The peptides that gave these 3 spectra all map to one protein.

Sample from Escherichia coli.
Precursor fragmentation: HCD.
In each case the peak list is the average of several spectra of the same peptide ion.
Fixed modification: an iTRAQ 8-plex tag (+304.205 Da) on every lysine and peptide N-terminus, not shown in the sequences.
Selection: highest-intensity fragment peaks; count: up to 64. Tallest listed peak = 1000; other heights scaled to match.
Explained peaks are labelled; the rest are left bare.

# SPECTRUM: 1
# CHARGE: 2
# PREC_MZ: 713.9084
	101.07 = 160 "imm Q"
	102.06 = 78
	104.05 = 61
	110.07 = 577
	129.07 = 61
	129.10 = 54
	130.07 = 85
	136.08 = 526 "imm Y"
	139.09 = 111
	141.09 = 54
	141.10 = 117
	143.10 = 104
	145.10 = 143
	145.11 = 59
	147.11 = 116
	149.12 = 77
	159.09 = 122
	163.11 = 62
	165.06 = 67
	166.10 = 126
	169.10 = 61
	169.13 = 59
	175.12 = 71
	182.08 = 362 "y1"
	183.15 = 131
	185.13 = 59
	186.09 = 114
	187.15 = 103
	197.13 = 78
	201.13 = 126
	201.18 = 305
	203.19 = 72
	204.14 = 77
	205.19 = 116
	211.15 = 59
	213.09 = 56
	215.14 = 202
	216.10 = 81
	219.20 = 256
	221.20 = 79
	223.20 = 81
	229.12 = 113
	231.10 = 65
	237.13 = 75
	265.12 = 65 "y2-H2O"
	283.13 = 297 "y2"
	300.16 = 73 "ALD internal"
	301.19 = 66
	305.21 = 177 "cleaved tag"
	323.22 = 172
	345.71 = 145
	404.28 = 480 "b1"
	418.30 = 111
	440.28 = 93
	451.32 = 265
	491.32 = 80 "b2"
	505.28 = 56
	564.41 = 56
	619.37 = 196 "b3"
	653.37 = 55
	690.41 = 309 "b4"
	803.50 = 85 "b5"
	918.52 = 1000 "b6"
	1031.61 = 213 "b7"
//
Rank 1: VSQALDILTY
Match confidence: 0.99

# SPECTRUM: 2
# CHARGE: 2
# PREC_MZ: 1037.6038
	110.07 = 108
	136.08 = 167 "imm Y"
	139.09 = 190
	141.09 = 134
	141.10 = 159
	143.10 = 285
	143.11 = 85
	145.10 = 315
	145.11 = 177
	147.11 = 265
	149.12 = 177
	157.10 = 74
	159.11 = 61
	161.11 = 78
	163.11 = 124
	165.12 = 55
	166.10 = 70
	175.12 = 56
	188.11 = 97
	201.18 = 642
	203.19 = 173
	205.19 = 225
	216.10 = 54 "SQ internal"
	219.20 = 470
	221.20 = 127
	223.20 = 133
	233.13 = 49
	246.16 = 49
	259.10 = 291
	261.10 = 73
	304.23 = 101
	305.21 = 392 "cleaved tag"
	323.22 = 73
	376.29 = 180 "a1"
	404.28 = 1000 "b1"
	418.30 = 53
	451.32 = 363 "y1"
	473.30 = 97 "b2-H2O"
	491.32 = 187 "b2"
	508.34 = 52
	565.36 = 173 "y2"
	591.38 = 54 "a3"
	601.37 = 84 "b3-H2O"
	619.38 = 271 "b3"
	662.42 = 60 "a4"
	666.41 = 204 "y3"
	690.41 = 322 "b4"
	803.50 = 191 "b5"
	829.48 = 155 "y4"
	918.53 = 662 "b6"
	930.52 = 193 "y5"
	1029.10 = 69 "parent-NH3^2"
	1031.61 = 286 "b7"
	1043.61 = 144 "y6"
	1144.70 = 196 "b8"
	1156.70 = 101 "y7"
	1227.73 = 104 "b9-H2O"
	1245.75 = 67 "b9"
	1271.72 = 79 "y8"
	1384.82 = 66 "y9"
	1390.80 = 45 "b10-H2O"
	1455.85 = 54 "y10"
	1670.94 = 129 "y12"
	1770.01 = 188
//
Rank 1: VSQALDILTYTNK
Match confidence: 0.99

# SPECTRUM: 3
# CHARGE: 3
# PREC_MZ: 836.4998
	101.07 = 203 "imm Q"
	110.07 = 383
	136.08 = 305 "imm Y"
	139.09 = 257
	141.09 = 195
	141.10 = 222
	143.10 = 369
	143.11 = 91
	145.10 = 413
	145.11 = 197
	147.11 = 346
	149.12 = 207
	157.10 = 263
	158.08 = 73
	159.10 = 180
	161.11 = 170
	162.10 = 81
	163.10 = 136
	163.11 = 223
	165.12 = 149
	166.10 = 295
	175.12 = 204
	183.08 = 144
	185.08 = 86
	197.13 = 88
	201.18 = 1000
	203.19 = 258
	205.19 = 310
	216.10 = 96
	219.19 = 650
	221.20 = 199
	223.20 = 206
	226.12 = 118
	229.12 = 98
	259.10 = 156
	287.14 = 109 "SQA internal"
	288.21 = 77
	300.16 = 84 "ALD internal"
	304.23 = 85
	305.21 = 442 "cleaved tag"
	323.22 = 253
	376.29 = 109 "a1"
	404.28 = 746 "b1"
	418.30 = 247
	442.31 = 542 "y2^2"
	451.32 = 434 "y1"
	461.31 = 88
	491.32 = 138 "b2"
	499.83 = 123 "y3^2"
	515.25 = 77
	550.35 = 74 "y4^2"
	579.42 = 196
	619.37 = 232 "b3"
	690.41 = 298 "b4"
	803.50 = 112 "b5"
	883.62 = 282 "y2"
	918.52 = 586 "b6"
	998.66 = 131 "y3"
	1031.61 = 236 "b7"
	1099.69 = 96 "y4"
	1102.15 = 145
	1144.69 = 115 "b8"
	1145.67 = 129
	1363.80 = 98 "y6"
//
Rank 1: VSQALDILTYTN[Deamidated]KK
Match confidence: 0.99

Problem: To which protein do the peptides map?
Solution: Large ribosomal subunit protein uL22 (rplV, P61175).

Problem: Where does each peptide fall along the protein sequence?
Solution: VSQALDILTY (29-38), VSQALDILTYTNK (29-41), VSQALDILTYTNKK (29-42).

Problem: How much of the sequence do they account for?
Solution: 13%, that is 14 of 110 residues.